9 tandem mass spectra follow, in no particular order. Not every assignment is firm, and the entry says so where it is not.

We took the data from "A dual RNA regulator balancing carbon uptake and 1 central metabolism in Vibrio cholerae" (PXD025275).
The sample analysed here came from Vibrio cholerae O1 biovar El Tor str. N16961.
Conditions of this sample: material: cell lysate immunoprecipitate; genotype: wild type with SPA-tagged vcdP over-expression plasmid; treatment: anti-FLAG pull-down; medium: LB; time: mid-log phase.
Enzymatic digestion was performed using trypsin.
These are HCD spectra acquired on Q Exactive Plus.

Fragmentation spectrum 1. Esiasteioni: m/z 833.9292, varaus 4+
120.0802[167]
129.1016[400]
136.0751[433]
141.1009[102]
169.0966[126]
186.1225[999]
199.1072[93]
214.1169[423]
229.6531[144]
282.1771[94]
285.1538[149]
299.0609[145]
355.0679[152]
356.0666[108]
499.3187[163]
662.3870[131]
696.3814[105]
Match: unknown

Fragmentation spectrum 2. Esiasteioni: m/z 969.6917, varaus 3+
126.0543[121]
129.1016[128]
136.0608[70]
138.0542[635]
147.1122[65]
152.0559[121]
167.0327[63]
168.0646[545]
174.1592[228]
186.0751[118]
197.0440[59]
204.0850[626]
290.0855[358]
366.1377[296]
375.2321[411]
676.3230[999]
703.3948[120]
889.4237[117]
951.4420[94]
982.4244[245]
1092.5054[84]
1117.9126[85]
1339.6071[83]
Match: unassigned

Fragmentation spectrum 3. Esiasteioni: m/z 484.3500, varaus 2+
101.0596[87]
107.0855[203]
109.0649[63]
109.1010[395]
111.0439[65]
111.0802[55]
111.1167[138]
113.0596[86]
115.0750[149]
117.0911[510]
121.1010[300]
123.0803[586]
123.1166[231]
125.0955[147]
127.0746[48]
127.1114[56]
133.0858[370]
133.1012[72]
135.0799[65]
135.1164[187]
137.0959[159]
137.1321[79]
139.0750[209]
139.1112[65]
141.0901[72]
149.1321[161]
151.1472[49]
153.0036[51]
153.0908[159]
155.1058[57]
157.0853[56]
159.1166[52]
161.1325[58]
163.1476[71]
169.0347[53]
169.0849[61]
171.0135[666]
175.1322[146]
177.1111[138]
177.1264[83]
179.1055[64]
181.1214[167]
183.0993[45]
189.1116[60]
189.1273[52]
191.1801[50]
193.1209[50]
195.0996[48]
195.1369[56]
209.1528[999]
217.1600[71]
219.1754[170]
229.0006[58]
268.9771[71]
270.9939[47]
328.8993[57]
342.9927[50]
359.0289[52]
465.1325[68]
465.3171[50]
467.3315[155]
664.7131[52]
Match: unknown

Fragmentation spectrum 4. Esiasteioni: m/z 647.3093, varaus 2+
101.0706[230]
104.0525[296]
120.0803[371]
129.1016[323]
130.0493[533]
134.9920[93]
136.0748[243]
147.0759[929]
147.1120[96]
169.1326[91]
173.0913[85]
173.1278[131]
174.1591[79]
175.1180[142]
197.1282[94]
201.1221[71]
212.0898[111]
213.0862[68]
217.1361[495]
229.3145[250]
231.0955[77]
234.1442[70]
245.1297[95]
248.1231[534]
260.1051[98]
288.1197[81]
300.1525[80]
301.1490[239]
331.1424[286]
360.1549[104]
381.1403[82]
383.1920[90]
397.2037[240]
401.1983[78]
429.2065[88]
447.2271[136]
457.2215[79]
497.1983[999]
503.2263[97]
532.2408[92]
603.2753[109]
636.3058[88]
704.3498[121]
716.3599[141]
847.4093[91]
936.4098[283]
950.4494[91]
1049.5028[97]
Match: MLDTALAMQATQ
Assignment confidence: 80%
Runners-up: none found
Explained peaks:
101.0706[230] Imm-Q
104.0525[296] Imm-M
120.0803[371] n/a
129.1016[323] n/a
130.0493[533] y1-NH3
134.9920[93] n/a
136.0748[243] n/a
147.0759[929] y1
147.1120[96] n/a
169.1326[91] n/a
173.0913[85] int. TA
173.1278[131] n/a
174.1591[79] n/a
175.1180[142] n/a
197.1282[94] n/a
201.1221[71] n/a
212.0898[111] n/a
213.0862[68] n/a
217.1361[495] a2
229.3145[250] n/a
231.0955[77] y2-NH3
234.1442[70] n/a
245.1297[95] b2
248.1231[534] y2
260.1051[98] int. MQ
288.1197[81] int. DTA
300.1525[80] n/a
301.1490[239] y3-H2O
331.1424[286] int. AMQ
360.1549[104] b3
381.1403[82] n/a
383.1920[90] n/a
397.2037[240] n/a
401.1983[78] int. LDTA
429.2065[88] y4-H2O
447.2271[136] y4
457.2215[79] n/a
497.1983[999] n/a
503.2263[97] n/a
532.2408[92] b5
603.2753[109] n/a
636.3058[88] n/a
704.3498[121] n/a
716.3599[141] b7
847.4093[91] b8
936.4098[283] n/a
950.4494[91] n/a
1049.5028[97] y10

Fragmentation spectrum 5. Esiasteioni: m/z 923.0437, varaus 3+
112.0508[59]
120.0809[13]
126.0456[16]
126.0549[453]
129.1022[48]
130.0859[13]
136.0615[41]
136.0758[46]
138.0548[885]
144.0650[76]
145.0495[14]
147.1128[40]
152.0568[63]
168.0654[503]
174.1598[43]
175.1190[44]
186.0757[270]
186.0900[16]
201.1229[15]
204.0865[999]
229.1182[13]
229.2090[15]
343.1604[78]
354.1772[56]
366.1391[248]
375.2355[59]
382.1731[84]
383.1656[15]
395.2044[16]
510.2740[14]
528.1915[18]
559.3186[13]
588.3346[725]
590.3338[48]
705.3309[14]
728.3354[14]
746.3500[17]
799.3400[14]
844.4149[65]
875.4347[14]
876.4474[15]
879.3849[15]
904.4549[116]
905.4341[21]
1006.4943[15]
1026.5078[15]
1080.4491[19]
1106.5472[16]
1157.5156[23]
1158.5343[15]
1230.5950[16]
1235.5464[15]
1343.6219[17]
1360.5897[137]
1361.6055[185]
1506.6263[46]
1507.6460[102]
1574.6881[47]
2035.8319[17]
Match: unidentified

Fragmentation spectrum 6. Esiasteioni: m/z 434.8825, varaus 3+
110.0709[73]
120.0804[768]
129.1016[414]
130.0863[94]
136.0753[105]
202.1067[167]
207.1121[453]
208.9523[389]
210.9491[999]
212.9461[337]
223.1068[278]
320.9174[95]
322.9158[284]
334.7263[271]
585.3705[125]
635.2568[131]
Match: unassigned

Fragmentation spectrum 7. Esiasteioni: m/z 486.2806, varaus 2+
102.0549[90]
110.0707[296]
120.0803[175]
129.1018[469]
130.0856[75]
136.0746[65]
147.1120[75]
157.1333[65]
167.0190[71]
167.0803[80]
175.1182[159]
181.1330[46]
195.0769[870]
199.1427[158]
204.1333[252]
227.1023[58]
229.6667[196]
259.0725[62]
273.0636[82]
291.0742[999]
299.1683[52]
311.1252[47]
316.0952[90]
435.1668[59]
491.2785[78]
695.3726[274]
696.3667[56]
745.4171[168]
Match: unidentified

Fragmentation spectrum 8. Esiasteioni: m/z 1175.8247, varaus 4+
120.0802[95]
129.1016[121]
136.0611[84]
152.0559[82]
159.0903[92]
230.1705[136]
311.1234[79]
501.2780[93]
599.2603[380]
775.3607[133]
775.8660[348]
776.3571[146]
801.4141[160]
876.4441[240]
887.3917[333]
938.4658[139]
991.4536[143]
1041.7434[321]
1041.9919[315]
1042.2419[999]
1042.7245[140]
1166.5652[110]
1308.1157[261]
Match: unassigned

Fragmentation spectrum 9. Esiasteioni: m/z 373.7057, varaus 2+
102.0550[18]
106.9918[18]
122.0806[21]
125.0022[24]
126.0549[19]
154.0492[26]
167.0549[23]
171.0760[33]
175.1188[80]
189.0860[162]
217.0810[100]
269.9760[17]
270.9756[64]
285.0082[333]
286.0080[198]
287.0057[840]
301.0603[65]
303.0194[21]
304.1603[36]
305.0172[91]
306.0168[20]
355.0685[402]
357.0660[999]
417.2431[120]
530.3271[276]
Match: SEIGNVK
Assignment confidence: 25%
Runners-up: none found
Explained peaks:
102.0550[18] Imm-E
106.9918[18] n/a
122.0806[21] n/a
125.0022[24] n/a
126.0549[19] n/a
154.0492[26] n/a
167.0549[23] n/a
171.0760[33] n/a
175.1188[80] n/a
189.0860[162] a2
217.0810[100] b2
269.9760[17] n/a
270.9756[64] n/a
285.0082[333] n/a
286.0080[198] n/a
287.0057[840] n/a
301.0603[65] n/a
303.0194[21] n/a
304.1603[36] n/a
305.0172[91] n/a
306.0168[20] n/a
355.0685[402] n/a
357.0660[999] n/a
417.2431[120] y4
530.3271[276] y5